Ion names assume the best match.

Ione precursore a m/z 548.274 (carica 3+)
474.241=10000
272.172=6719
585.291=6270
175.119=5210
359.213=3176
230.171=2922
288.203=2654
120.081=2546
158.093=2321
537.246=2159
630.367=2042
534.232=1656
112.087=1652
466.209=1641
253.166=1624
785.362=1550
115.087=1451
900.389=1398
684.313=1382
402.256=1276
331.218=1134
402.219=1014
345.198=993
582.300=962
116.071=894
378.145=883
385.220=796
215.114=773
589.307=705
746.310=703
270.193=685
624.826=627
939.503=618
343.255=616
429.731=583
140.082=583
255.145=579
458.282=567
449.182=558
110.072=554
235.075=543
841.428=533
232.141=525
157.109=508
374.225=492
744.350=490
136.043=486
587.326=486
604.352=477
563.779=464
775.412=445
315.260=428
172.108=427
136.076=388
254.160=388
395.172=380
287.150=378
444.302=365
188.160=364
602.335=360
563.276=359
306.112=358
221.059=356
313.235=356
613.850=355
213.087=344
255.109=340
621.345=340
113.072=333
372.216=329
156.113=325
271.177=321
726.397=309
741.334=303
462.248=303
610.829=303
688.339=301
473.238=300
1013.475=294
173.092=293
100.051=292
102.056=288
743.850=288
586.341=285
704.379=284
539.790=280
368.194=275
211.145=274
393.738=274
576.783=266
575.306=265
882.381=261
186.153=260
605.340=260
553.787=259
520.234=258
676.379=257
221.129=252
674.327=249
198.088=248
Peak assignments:
ion	m/z
y1	175.12
y2	232.14
y3	395.17
y3^2	198.09
y4	466.21
y5	537.25
y6	684.31
y7	785.36
y8	900.39
y10^2	585.29
b1	359.21
b2	474.24
b3	587.33
b4^2	372.22
b5^2	429.73
b7^2	553.79
b8^2	589.31
b9^2	624.83
y1-H2O	157.11
y1-NH3	158.09
y2-NH3	215.11
y3-NH3	378.15
y4-NH3	449.18
y8-H2O	882.38
y9-NH3^2	520.23
y10-NH3^2	576.78
b4-NH3	726.40
b5-NH3	841.43
a1	331.22
internal M(diox)G	221.06
internal AM(diox)	235.08
internal LR	270.19
internal AAM(diox)	306.11
internal DLR	385.22
imm(E)	102.06
imm(R-NH3)	112.09
imm(F)	120.08
cleaved tag	230.17
Match: (tmt)-EDLRDTFAAM(diox)GR
ID confidence: 0.90
Mods: a TMT 6/10/11-plex tag on the N-terminus and dioxidation on M10 | Theoretical neutral mass: 1641.7984 Da | Intensity explained: 58% | Bonds covered: 11 of 11 | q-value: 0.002 | Order not shown by the fragments: none

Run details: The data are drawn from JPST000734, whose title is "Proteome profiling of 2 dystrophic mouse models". Material from Mus musculus was analysed. Sample details: strain: C57BL/6 background; material: tibialis anterior muscle; health: mixed: healthy and Duchenne muscular dystrophy models; time: 80 weeks of age; multiplexed genotypes: wild type, mdx, mdx52 (3 mice each); fraction: IEF fraction 41. The digesting enzyme was trypsin. How were the spectra acquired? On Q Exactive, using HCD.